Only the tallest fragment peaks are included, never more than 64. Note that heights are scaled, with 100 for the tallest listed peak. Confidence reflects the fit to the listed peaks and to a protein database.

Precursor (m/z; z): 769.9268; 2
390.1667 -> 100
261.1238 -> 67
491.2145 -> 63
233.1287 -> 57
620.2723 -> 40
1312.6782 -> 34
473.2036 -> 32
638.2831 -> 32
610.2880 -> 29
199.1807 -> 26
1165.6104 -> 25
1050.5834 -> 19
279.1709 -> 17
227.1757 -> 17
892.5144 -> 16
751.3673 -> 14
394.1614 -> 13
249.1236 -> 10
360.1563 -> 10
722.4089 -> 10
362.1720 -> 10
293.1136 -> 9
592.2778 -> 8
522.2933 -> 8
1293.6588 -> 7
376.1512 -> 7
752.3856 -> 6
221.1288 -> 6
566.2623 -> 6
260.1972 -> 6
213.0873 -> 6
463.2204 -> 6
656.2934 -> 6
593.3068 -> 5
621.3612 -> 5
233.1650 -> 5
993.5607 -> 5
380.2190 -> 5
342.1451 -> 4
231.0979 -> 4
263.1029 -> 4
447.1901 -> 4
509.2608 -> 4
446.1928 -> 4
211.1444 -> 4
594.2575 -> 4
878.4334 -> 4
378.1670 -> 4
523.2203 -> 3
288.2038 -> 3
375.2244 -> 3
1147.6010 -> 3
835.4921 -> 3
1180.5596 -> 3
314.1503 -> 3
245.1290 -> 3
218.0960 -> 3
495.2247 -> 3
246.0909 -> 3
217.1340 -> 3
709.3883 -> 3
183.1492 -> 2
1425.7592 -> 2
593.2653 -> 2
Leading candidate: ILFDGTGLTVFDLK, probability 0.99
Calculated mass: 1537.8392 Da
Share of listed intensity explained: 24%
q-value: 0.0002
Taxon: Saccharomyces cerevisiae
Measured neutral mass: 1537.839 Da
Residues the ladder does not order: L13-K14
Assignments:
199.1807: a2
227.1757: b2
260.1972: y2
362.1720: internal-VFD
375.2244: y3
463.2204: internal-TVFD
522.2933: y4
621.3612: y5
722.4089: y6
835.4921: y7
892.5144: y8
993.5607: y9
1050.5834: y10
1147.6010: y11-H2O
1165.6104: y11
1312.6782: y12
1425.7592: y13

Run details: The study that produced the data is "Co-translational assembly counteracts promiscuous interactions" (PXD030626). The sample was obtained from Saccharomyces cerevisiae. Recorded for this sample: material: affinity pull-down eluate. enzyme=trypsin. Measured on Orbitrap Fusion Lumos. Note that fragments of known charge are reported as if singly charged.